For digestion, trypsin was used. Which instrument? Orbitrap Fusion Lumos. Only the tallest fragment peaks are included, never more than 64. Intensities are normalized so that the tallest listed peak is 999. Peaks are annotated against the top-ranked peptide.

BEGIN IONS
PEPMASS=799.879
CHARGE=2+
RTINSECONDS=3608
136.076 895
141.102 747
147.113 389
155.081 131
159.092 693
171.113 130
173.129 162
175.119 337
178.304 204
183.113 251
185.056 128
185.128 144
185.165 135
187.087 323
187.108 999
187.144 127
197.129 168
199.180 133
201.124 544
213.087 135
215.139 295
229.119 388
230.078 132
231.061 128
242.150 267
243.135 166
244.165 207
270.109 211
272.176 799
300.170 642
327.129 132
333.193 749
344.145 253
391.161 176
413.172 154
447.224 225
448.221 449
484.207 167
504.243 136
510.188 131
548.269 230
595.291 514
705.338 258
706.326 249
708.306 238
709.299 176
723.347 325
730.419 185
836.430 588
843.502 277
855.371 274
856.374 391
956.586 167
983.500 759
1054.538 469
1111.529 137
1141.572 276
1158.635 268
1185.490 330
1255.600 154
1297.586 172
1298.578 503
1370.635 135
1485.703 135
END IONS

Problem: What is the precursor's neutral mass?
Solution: First m/z − 1.00728, then × 2: 1597.743 Da.

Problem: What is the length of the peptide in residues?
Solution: Number of residues: 13.

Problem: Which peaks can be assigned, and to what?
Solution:
147.113 → y1 +K
333.193 → y2 +W
448.221 → y3 +N[+0.9840]
595.291 → y4 +F
723.347 → y5 +Q
836.430 → y6 +L
983.500 → y7 +F
1054.538 → y8 +A
1141.572 → y9 +S
1255.600 → y10 +N
1370.635 → y11 +D
229.119 → b2 +LN[+0.9840]
344.145 → b3 +D
706.326 → y5-NH3
201.124 → a2
391.161 → int QFN[+0.9840]
504.243 → int LQFN[+0.9840]
159.092 → imm W

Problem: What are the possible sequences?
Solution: LN[+0.9840]DNSAFLQFN[+0.9840]WK
Confidence: 0.95